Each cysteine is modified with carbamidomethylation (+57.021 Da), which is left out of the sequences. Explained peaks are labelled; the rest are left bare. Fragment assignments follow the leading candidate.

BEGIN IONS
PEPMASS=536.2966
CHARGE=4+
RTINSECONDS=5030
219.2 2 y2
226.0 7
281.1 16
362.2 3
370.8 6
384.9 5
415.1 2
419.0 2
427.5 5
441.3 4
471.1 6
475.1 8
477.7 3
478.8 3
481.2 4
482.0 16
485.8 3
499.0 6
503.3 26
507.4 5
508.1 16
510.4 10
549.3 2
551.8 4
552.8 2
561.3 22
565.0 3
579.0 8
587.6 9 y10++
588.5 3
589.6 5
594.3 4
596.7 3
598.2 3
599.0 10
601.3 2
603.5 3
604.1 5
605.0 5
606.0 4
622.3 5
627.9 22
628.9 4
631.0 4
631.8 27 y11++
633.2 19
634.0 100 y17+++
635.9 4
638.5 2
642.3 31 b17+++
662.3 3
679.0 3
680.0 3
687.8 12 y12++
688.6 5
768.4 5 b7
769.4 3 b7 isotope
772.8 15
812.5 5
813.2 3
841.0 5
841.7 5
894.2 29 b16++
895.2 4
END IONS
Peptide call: DKPRSAIISELLSRGYHLS
Reliability: secure, 99%
Competing matches: nothing close
Modified residues: none
Matched intensity: 38%
Bond coverage: 6 of 18
Species: Schizosaccharomyces pombe
Order not shown by the fragments: D1-K2, P3-I7, E10-Y16, L18-S19

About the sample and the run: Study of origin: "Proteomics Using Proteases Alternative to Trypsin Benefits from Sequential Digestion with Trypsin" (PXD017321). Sample origin: Schizosaccharomyces pombe OY26. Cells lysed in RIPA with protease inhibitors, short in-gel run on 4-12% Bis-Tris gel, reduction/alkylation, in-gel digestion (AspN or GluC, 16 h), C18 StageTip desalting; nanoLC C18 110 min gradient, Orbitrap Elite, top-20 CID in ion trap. Experimental condition: strain: oy26; material: whole cell lysate; extract: in-gel digest with AspN. The protein sample was treated with Asp-N for digestion. Fragmentation was carried out by CID, with LTQ Orbitrap Elite as the instrument. Expect fragment mass errors of up to 0.5 m/z.